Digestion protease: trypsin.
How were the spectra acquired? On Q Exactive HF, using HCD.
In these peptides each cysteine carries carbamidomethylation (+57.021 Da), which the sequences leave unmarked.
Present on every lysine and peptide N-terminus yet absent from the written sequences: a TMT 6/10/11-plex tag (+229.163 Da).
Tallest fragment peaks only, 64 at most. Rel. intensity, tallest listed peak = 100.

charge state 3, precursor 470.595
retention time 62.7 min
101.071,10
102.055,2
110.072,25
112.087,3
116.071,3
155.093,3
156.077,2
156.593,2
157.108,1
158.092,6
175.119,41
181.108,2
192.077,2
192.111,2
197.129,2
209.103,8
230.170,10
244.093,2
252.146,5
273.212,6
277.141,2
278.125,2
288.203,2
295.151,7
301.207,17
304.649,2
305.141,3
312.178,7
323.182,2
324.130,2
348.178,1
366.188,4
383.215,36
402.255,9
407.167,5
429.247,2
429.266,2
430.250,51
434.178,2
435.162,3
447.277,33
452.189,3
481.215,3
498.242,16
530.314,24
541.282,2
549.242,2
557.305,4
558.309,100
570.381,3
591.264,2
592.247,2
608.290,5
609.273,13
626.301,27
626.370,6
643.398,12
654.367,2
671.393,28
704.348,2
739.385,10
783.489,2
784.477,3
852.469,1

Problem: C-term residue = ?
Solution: R (arginine).

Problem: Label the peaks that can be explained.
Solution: 101.071 (immonium Q), 102.055 (immonium E), 110.072 (immonium H), 112.087 (immonium R-NH3), 156.593 (y2(2+)), 157.108 (y1-H2O), 158.092 (y1-NH3), 175.119 (y1), 181.108 (int. AH-CO), 192.111 (y3(2+)), 209.103 (int. AH), 230.170 (cleaved tag), 244.093 (int. QD), 273.212 (a1), 295.151 (y2-NH3), 301.207 (b1), 304.649 (y5-H2O(2+)), 305.141 (y5-NH3(2+)), 312.178 (y2), 324.130 (int. DAH), 366.188 (y3-NH3), 383.215 (y3), 402.255 (a2), 430.250 (b2), 452.189 (int. QDAH), 481.215 (y4-NH3), 498.242 (y4), 530.314 (a3), 541.282 (b3-NH3), 558.309 (b3), 608.290 (y5-H2O), 609.273 (y5-NH3), 626.301 (y5), 643.398 (a4), 654.367 (b4-NH3), 671.393 (b4), 739.385 (y6), 784.477 (b5), 852.469 (y7)

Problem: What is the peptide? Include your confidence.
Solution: AEQLLQDAHR (prob. 0.99)

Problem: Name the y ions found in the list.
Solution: y1, y2, y3, y4, y5, y6 and y7.

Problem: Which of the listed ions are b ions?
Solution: b1, b2, b3, b4 and b5.

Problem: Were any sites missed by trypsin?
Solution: Missed cleavages: none.